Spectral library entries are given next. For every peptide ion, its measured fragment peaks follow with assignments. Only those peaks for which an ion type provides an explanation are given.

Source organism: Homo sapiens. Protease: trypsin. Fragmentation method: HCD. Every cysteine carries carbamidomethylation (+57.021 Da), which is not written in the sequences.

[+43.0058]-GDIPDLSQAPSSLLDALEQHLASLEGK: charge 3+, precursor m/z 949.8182
129.102 ... 13 <y1-H2O>
185.092 ... 19 <internal PS>
201.123 ... 20 <internal LS>
204.134 ... 27 <y2>
213.087 ... 100 <internal PD>
216.062 ... 54 <b2>
216.098 ... 19 <internal SQ>
254.113 ... 14 <internal PSS-H2O>
272.124 ... 13 <internal PSS>
287.135 ... 16 <internal SQA>
301.150 ... 67 <a3>
326.171 ... 58 <internal DIP>
329.146 ... 39 <b3>
333.178 ... 22 <y3>
385.208 ... 17 <internal PSSL>
413.202 ... 38 <internal PDLS>
446.261 ... 14 <y4>
498.292 ... 13 <internal PSSLL>
533.294 ... 26 <y5>
541.262 ... 30 <internal PDLSQ>
604.330 ... 38 <y6>
612.298 ... 59 <internal PDLSQA>
613.315 ... 16 <internal PSSLLD>
717.418 ... 19 <y7>
854.470 ... 34 <y8>
945.509 ... 14 <y18-H2O^2+>
954.507 ... 50 <y18^2+>
982.540 ... 15 <y9>
990.036 ... 23 <y19^2+>
1111.571 ... 37 <y10>
1224.668 ... 25 <y11>
1260.165 ... 18 <y24^2+>
1295.684 ... 35 <y12>
1410.724 ... 39 <y13>
1523.808 ... 33 <y14>
1705.901 ... 17 <y16-H2O>
1908.004 ... 69 <y18>
Estimated confidence: 99%

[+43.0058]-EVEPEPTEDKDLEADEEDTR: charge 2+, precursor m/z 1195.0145
102.055 ... 12 <Imm-E>
145.061 ... 14 <a1>
171.112 ... 6 <internal PT-CO>
173.056 ... 58 <b1>
175.119 ... 10 <y1>
181.097 ... 6 <internal PT-H2O>
199.108 ... 25 <internal PT>
201.123 ... 8 <internal VE-CO>
209.092 ... 6 <internal EP-H2O>
211.108 ... 5 <internal VE-H2O>
227.102 ... 42 <internal EP>
229.118 ... 15 <internal VE>
244.129 ... 8 <a2>
259.140 ... 4 <y2-NH3>
272.124 ... 33 <b2>
276.167 ... 100 <y2>
310.139 ... 9 <internal EPT-H2O>
328.150 ... 7 <internal EPT>
356.144 ... 4 <internal EPE>
358.161 ... 4 <internal DLE>
401.166 ... 6 <b3>
425.202 ... 4 <internal PEPT>
443.177 ... 15 <internal PTED>
520.236 ... 7 <y4>
571.272 ... 12 <internal PTEDK>
649.279 ... 33 <y5>
686.303 ... 5 <internal PTEDKD>
764.306 ... 10 <y6>
835.343 ... 25 <y7>
964.385 ... 19 <y8>
1077.468 ... 26 <y9>
1192.494 ... 21 <y10>
1320.589 ... 10 <y11>
Estimated confidence: 99%

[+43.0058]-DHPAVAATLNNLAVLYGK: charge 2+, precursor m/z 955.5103
110.071 ... 32 <Imm-H>
129.102 ... 11 <y1-H2O>
136.075 ... 11 <Imm-Y>
147.112 ... 10 <y1>
169.097 ... 9 <internal PA>
204.134 ... 26 <y2>
235.118 ... 8 <internal HP>
268.103 ... 8 <a2>
268.165 ... 8 <internal PAV>
296.098 ... 100 <b2>
339.202 ... 6 <internal PAVA>
367.197 ... 35 <y3>
393.151 ... 6 <b3>
464.188 ... 24 <b4>
480.281 ... 35 <y4>
535.261 ... 9 <a5>
563.255 ... 37 <b5>
574.275 ... 15 <b11^2+>
579.349 ... 13 <y5>
630.818 ... 25 <b12^2+>
634.293 ... 21 <b6>
650.388 ... 10 <y6>
657.826 ... 6 <b13-NH3^2+>
666.337 ... 21 <b13^2+>
705.328 ... 13 <b7>
715.872 ... 7 <b14^2+>
788.366 ... 5 <b8-H2O>
807.963 ... 13 <y16^2+>
867.489 ... 10 <y17-H2O^2+>
876.495 ... 10 <y17^2+>
946.507 ... 14 <precursor-H2O^2+>
991.562 ... 9 <y9>
1104.643 ... 9 <y10>
1147.553 ... 5 <b11>
1205.688 ... 13 <y11>
1276.726 ... 17 <y12>
1331.666 ... 8 <b13>
1347.761 ... 26 <y13>
1430.739 ... 8 <b14>
1446.829 ... 7 <y14>
1517.865 ... 6 <y15>
1543.813 ... 5 <b15>
1614.923 ... 25 <y16>
Estimated confidence: 99%

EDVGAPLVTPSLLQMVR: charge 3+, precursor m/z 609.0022
102.055 ... 5 <a1>
129.102 ... 5 <internal VG-CO>
157.097 ... 8 <internal VG>
167.081 ... 8 <internal PS-H2O>
171.112 ... 5 <internal TP-CO>
173.128 ... 7 <internal VT-CO>
175.119 ... 17 <y1>
183.149 ... 20 <internal PL-CO>
185.092 ... 12 <internal PS>
199.106 ... 5 <internal TP>
201.124 ... 9 <internal VT>
211.144 ... 32 <internal PL>
217.081 ... 5 <a2>
227.066 ... 7 <b2-H2O>
242.149 ... 4 <internal LQ>
245.076 ... 15 <b2>
274.187 ... 9 <y2>
280.164 ... 6 <internal VTP-H2O>
298.175 ... 7 <internal VTP>
310.212 ... 19 <internal PLV>
326.134 ... 16 <b3-H2O>
339.200 ... 5 <internal GAPL>
383.156 ... 29 <b4-H2O>
405.228 ... 10 <y3>
411.260 ... 18 <internal PLVT>
454.191 ... 11 <b5-H2O>
472.202 ... 14 <b5>
472.271 ... 48 <y8^2+>
522.797 ... 11 <y9^2+>
533.286 ... 27 <y4>
539.322 ... 10 <internal PSLLQ>
551.245 ... 4 <b6-H2O>
569.251 ... 5 <b6>
646.370 ... 35 <y5>
664.324 ... 4 <b7-H2O>
668.392 ... 7 <y12-H2O^2+>
682.340 ... 18 <b7>
753.413 ... 4 <a8>
759.452 ... 18 <y6>
781.403 ... 7 <b8>
846.486 ... 27 <y7>
848.474 ... 5 <y16^2+>
926.509 ... 4 <y8-NH3>
943.539 ... 100 <y8>
1044.587 ... 24 <y9>
Estimated confidence: 99%

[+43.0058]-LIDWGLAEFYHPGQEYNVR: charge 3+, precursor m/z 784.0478
120.080 ... 6 <Imm-F>
129.102 ... 28 <a1>
136.076 ... 15 <Imm-Y>
157.097 ... 22 <b1>
159.092 ... 19 <Imm-W>
175.119 ... 10 <y1>
201.123 ... 4 <internal ID-CO>
229.118 ... 6 <internal ID>
242.149 ... 5 <internal GLA>
244.108 ... 4 <internal WG>
270.181 ... 8 <b2>
274.119 ... 6 <internal DW-CO>
302.113 ... 6 <internal DW>
359.135 ... 9 <internal DWG>
367.198 ... 7 <b3-H2O>
385.209 ... 9 <b3>
448.198 ... 4 <internal FYH>
472.220 ... 4 <internal IDWG>
481.740 ... 5 <y8^2+>
541.264 ... 5 <y9-H2O^2+>
550.268 ... 5 <y9^2+>
551.291 ... 7 <y4>
571.287 ... 3 <b4>
628.312 ... 5 <b5>
705.337 ... 3 <y11^2+>
769.857 ... 4 <y12^2+>
790.395 ... 3 <y6-H2O>
805.375 ... 8 <y13^2+>
812.434 ... 4 <b7>
865.417 ... 9 <y7>
890.427 ... 14 <y15^2+>
945.454 ... 4 <y8-NH3>
962.470 ... 100 <y8>
983.476 ... 5 <y16^2+>
1040.989 ... 5 <y17^2+>
1099.527 ... 21 <y9>
1262.592 ... 12 <y10>
1409.662 ... 10 <y11>
Estimated confidence: 99%